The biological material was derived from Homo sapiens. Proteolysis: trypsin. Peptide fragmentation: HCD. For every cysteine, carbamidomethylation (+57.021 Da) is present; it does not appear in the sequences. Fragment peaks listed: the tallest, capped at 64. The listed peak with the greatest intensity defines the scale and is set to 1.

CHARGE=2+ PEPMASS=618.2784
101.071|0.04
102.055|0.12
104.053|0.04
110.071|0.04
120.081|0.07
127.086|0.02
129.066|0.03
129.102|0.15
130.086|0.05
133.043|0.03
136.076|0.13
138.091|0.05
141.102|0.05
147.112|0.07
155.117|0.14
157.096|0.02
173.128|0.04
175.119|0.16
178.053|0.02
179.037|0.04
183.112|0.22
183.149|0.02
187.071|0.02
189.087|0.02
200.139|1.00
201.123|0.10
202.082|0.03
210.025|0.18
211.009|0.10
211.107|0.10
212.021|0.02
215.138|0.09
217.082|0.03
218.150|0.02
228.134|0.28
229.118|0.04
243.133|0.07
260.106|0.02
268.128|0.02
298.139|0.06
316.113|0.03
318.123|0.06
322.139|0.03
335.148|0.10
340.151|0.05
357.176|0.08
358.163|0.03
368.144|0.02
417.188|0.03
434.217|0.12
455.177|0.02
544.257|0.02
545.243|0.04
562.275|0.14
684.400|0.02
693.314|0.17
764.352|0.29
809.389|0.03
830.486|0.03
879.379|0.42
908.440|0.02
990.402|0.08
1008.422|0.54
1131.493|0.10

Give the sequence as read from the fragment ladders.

The precursor has m/z 618.2784 and charge 2+, which gives a neutral mass of 1234.542 Da.

y-ion ladder, read starting at the C-terminus, from H2O plus a proton (19.018):
y1 175.119: +156.101 = R
y2 335.148: +160.029 = C(+57.02)
y3 434.217: +99.069 = V
y4 562.275: +128.058 = Q
y5 693.314: +131.039 = M
y6 764.352: +71.038 = A
y7 879.379: +115.027 = D
y8 1008.422: +129.043 = a mass that would fit E
The gap from the last y ion to the whole peptide (MH+) is 227.13, which corresponds to a gap, perhaps A + R, or L/I + N, or Q + V

b ladder, read from the N-terminal end, beginning with a proton (1.007):
b2 228.134: +227.127 = a gap, perhaps A + R, or L/I + N, or Q + V
b3 357.176: +129.042 = a mass that would fit E

These steps get as far as <227.127><129.042>DAMQVCR, leaving the gaps open.

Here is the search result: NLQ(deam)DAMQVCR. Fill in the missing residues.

NL accounts for the 227.127 gap (calc. 227.127).
Q(deam) accounts for the 129.042 gap (calc. 129.043).
Calculated mass 1234.543 Da; observed 1234.542 Da.

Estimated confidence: 0.99
Assignments:
175.119	y1
335.148	y2
434.217	y3
562.275	y4
693.314	y5
764.352	y6
879.379	y7
1008.422	y8
228.134	b2
357.176	b3
318.123	y2-NH3
417.188	y3-NH3
545.243	y4-NH3
990.402	y8-H2O
211.107	b2-NH3
340.151	b3-NH3
455.177	b4-NH3
200.139	a2
187.071	int. DA
215.138	int. LQ(deam)-CO
243.133	int. LQ(deam)
260.106	int. MQ
316.113	int. Q(deam)DA
358.163	int. LQ(deam)D
101.071	imm. Q
104.053	imm. M
133.043	imm. C(cam)